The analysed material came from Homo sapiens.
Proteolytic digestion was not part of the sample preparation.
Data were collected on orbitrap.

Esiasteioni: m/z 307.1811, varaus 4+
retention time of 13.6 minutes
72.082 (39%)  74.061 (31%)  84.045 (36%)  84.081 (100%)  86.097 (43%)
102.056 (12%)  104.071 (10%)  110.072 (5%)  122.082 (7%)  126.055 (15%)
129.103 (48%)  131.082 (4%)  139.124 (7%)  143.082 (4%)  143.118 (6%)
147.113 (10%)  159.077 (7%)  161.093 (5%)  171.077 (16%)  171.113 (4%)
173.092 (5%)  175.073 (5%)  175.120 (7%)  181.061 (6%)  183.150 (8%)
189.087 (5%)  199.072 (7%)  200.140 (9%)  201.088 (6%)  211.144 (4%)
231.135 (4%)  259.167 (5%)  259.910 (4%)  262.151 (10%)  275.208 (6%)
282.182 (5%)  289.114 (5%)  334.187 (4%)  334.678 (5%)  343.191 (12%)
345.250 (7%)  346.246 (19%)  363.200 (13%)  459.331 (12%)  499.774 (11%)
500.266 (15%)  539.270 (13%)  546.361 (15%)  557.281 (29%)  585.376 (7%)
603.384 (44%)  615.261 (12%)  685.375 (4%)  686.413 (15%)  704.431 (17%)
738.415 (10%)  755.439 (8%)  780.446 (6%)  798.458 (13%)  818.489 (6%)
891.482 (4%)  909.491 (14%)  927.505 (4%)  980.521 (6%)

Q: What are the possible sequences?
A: KVAELKGHTSR
How sure: confident, 99%

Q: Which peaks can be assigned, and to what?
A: 175.120 y1, 262.151 y2, 363.200 y3, 557.281 y5, 685.375 y6, 343.191 y6++, 798.458 y7, 927.505 y8, 499.774 y9++, 539.270 y5-H2O, 334.187 y6-H2O++, 334.678 y6-NH3++, 780.446 y7-H2O, 909.491 y8-H2O, 211.144 b2-NH3, 282.182 b3-NH3, 72.082 imm. V, 74.061 imm. T, 84.045 imm. E-H2O, 84.081 imm. K-NH3, 86.097 imm. L/I, 102.056 imm. E, 110.072 imm. H